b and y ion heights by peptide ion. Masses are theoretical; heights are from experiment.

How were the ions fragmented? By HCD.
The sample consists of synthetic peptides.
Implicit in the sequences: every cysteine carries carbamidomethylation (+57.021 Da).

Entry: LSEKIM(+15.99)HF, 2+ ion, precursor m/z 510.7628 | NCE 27
166.086 = 19 y1
201.123 = 26 b2
303.145 = 28 y2
330.166 = 2 b3
346.183 = 7 y5^2+
410.705 = 27 y6^2+
428.223 = 58 b7^2+
450.181 = 14 y3
454.221 = 100 y7^2+
458.261 = 6 b4
563.265 = 25 y4
571.345 = 7 b5
691.360 = 26 y5
718.380 = 19 b6
820.402 = 38 y6
855.439 = 13 b7
907.434 = 42 y7

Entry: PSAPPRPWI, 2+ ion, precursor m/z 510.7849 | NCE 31
132.102 = 4 y1
185.092 = 27 b2
256.129 = 13 b3
353.182 = 2 b4
383.224 = 25 y6^2+
415.234 = 3 y3
571.335 = 3 y4
606.336 = 3 b6
668.388 = 32 y5
765.441 = 100 y6
836.478 = 56 y7
923.510 = 82 y8

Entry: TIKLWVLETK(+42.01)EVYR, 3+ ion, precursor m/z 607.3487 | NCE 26
175.119 = 15 y1
215.139 = 20 b2
338.182 = 40 y2
343.234 = 3 b3
368.703 = 20 y5^2+
371.237 = 6 b6^2+
419.227 = 46 y6^2+
427.779 = 4 b7^2+
437.251 = 23 y3
456.318 = 10 b4
483.748 = 3 y7^2+
492.300 = 5 b8^2+
540.290 = 20 y8^2+
566.293 = 82 y4
642.397 = 21 b5
736.399 = 52 y5
741.466 = 85 b6
803.454 = 29 y12^2+
837.446 = 100 y6
854.550 = 27 b7
966.489 = 88 y7
983.592 = 13 b8
1079.573 = 30 y8
1084.640 = 4 b9

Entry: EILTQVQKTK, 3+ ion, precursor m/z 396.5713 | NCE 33
147.113 = 39 y1
243.134 = 14 b2
248.160 = 32 y2
302.195 = 5 y5^2+
366.224 = 16 y6^2+
376.255 = 39 y3
416.748 = 100 y7^2+
473.290 = 25 y8^2+
504.314 = 41 y4
603.382 = 91 y5
731.441 = 30 y6
832.489 = 23 y7

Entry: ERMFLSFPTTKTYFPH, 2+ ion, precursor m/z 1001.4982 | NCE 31
156.077 = 36 y1
253.130 = 100 y2
286.151 = 3 b2
400.198 = 12 y3
664.309 = 5 y5
677.344 = 6 b5
720.371 = 6 b12^2+
764.376 = 6 b6
793.406 = 3 y13^2+
801.903 = 5 b13^2+
875.437 = 4 b14^2+
893.452 = 3 y7
911.444 = 24 b7
923.963 = 3 b15^2+
936.977 = 4 y15^2+
1091.552 = 6 y9
1109.545 = 3 b9
1210.593 = 5 b10
1338.688 = 4 b11
1439.735 = 3 b12
1602.798 = 9 b13
1749.867 = 22 b14

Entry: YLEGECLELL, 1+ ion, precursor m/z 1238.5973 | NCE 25
277.155 = 5 b2
406.197 = 10 b3
592.261 = 10 b5
647.343 = 12 y5
752.292 = 32 b6
865.376 = 47 b7
962.450 = 6 y8
994.419 = 100 b8
1107.503 = 67 b9

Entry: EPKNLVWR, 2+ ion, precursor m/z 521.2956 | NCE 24
175.119 = 17 y1
227.103 = 1 b2
355.198 = 1 b3
361.198 = 33 y2
408.248 = 49 y6^2+
456.774 = 100 y7^2+
460.267 = 29 y3
573.351 = 24 y4
687.394 = 34 y5
815.489 = 9 y6

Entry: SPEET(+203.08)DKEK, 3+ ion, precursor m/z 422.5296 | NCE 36
147.113 = 62 y1
185.092 = 100 b2
276.155 = 27 y2
314.135 = 26 b3
404.250 = 55 y3
519.277 = 23 y4

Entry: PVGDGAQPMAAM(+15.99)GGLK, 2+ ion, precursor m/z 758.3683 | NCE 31
147.113 = 18 y1
197.128 = 17 b2
254.150 = 9 b3
260.197 = 9 y2
369.177 = 29 b4
374.240 = 7 y4
497.235 = 10 b6
521.275 = 5 y5
592.312 = 9 y6
625.294 = 27 b7
663.349 = 7 y7
794.390 = 5 y8
891.443 = 100 y9
924.424 = 6 b10
1019.501 = 11 y10
1090.538 = 5 y11
1147.560 = 13 y12
1319.608 = 26 y14

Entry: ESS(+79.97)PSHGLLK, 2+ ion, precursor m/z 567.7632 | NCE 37
147.113 = 100 y1
260.197 = 40 y2
284.184 = 8 y5^2+
327.700 = 3 y6^2+
373.281 = 9 y3
376.227 = 70 y7^2+
430.302 = 50 y4
567.361 = 34 y5
654.393 = 44 y6
751.446 = 66 y7

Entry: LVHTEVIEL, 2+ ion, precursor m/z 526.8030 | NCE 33
132.102 = 56 y1
213.160 = 2 b2
261.145 = 8 y2
340.192 = 1 b6^2+
350.219 = 24 b3
374.229 = 2 y3
451.266 = 12 b4
580.309 = 66 b5
679.377 = 100 b6
792.461 = 28 b7
921.504 = 12 b8

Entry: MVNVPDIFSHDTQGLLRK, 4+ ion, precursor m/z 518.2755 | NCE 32
147.113 = 4 y1
231.116 = 18 b2
303.214 = 2 y2
345.159 = 18 b3
385.547 = 1 y10^3+
408.259 = 2 y7^2+
416.298 = 5 y3
434.570 = 2 y11^3+
444.228 = 5 b4
465.772 = 1 y8^2+
472.265 = 3 y12^3+
529.382 = 1 y4
534.301 = 11 y9^2+
542.958 = 60 y14^3+
575.981 = 4 y15^3+
577.817 = 16 y10^2+
586.404 = 9 y5
651.352 = 24 y11^2+
707.894 = 25 y12^2+
714.462 = 3 y6
765.407 = 22 y13^2+
813.934 = 100 y14^2+
863.468 = 4 y15^2+
920.489 = 1 y16^2+
930.537 = 6 y8
1067.596 = 3 y9
1154.628 = 5 y10
1301.696 = 2 y11